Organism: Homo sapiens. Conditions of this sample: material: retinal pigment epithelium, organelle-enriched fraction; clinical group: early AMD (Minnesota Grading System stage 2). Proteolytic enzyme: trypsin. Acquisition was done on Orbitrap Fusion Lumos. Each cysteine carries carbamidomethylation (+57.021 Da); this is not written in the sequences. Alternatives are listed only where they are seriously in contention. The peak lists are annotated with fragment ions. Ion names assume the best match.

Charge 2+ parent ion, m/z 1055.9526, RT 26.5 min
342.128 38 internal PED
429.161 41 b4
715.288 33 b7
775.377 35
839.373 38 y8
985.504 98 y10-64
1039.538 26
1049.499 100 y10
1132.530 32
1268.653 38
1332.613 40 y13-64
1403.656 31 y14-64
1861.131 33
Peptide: SPEDSQAAEM(ox)PIGSM(ox)TASNR 0.60
Measured neutral mass: 2109.891 Da